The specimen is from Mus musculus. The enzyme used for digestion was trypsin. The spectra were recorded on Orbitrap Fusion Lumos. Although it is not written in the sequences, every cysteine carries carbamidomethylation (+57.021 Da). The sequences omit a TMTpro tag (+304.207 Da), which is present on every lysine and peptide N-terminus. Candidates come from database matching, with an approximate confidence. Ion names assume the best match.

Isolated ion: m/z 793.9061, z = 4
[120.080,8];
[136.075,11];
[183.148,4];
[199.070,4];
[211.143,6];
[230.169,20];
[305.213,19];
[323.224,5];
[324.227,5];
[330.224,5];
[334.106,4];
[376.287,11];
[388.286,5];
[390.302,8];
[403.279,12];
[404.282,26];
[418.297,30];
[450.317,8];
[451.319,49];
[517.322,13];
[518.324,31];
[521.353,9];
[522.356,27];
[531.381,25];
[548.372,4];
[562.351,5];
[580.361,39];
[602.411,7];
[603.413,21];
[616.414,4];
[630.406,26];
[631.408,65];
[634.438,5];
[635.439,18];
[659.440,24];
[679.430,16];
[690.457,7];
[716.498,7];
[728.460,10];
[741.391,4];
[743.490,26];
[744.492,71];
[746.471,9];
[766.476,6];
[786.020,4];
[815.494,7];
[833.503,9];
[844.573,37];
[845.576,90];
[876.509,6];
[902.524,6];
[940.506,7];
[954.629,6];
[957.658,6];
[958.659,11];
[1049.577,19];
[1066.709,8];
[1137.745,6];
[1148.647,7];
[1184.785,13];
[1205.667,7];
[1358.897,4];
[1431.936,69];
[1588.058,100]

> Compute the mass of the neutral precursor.
It comes to 3171.595 Da, via (m/z − 1.00728) × 4.

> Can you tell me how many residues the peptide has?
Residues: 23.

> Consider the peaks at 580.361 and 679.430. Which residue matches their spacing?
gap=99.069; residue=valine (V); residue mass=99.068

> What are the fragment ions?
[(120.080, "F immonium"), (136.075, "Y immonium"), (305.213, "whole tag"), (334.106, "int(DAM(+15.99))"), (390.302, "a1"), (418.297, "b1"), (451.319, "y1"), (531.381, "b2"), (562.351, "y2-H2O"), (580.361, "y2"), (659.440, "b3"), (679.430, "y3"), (728.460, "b4-H2O"), (746.471, "b4"), (815.494, "b5-H2O"), (833.503, "b5"), (876.509, "y5-CH4SO"), (902.524, "b6-H2O"), (940.506, "y5"), (1049.577, "b7"), (1148.647, "b8"), (1205.667, "b9")]

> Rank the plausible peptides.
ILQSSSEVGYDAM(+15.99)LGDFVNM(+15.99)VEK
Estimated probability: 0.99
Close rivals: none found

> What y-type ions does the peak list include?
y1, y2, y3 and y5.

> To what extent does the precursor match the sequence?
Theoretical m/z = 793.9064, thus error = -0.4 ppm.